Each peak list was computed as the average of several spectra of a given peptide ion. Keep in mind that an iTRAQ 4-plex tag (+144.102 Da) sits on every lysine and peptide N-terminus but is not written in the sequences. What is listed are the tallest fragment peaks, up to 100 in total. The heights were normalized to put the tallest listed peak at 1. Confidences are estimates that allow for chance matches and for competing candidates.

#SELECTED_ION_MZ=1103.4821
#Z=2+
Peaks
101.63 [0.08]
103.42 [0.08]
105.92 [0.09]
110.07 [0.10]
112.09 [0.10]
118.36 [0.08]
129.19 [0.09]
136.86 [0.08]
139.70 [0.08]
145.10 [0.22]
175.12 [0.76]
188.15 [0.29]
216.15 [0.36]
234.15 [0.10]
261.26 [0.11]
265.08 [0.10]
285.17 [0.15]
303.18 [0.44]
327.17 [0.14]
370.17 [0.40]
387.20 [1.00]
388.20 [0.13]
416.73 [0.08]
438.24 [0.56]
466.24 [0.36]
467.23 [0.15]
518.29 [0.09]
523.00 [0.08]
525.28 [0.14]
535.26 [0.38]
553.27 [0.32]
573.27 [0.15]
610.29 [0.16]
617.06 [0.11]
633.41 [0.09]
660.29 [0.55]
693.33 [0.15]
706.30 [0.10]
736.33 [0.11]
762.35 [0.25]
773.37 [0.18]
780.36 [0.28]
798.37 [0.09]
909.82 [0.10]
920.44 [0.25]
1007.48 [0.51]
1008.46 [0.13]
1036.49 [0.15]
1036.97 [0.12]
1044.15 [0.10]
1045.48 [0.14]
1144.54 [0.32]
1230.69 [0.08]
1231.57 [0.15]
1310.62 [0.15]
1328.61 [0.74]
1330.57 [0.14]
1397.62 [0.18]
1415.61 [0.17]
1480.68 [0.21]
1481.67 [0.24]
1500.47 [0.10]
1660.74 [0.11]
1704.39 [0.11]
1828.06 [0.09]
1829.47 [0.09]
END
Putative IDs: {"ASYSGTS(ph)PSHSFISGEPDR": "75%", "ASYSGT(ph)SPSHSFISGEPDR": "20%", "ASYSGTSPS(ph)HSFISGEPDR": "5%"}
Too few site-determining ions to place the modification firmly.
Protein match: Pleckstrin homology-like domain family B member 2 (Phldb2, Q8K1N2); Residues: 353-371
Ions assigned (first sequence): 387.20 y3; 175.12 y1; 1328.61 y12; 438.24 a3; 660.29 y6; 1007.48 y9; 303.18 b2; 370.17 y3-NH3; 535.26 b4-H2O; 216.15 b1; 466.24 b3; 1144.54 y10; 553.27 b4; 188.15 a1; 780.36 b7-H3PO4; 920.44 y8; 773.37 y7; 610.29 b5; 1231.57 y11; 285.17 b2-H2O; 693.33 b6-H2O; 525.28 a4; 388.20 y3 13C; 112.09 Imm-R-NH3; 110.07 Imm-H

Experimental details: Taxonomy: Mus musculus. The method of fragmentation was HCD.